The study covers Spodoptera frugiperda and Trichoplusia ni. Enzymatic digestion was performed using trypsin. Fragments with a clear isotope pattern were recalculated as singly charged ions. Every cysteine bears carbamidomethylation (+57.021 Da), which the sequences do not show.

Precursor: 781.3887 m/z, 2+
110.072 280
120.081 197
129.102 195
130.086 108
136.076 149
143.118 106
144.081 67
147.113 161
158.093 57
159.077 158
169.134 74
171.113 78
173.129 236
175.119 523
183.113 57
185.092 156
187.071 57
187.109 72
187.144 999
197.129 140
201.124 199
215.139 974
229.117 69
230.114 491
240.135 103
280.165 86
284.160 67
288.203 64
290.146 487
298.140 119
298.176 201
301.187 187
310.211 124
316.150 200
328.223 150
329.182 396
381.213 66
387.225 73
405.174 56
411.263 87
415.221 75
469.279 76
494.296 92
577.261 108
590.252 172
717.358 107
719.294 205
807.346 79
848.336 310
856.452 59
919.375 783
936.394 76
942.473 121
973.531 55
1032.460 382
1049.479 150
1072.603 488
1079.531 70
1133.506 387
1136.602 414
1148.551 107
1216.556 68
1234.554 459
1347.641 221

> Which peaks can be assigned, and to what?
158.09 = y1-NH3, 159.08 = internal AD-CO, 175.12 = y1, 187.07 = internal AD, 187.14 = a2, 197.13 = b2-H2O, 215.14 = b2, 290.15 = y2, 310.21 = b3-H2O, 328.22 = b3, 387.23 = internal TTLA, 405.17 = y3, 411.26 = b4-H2O, 415.22 = internal TLAE, 590.25 = y5, 719.29 = y6, 848.34 = y7, 919.38 = y8, 1032.46 = y9, 1133.51 = y10, 1234.55 = y11, 1347.64 = y12

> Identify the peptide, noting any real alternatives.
{"TLLTTLAEENADDR": "99%"}

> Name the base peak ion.
The m/z 187.144 peak is a2, meaning the first 2 residues (TL), charge 1+, minus CO.

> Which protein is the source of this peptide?
Protein BCCIP homolog (LOC118270656, A0A2H1X1Z7, Spodoptera frugiperda), residues 137 to 150.

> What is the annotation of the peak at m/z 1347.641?
What appears at m/z 1347.641 is y12, namely the last 12 residues (LTTLAEENADDR), charge 1+.

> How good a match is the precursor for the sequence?
Error in ppm: -0.2 (calculated m/z 781.3888).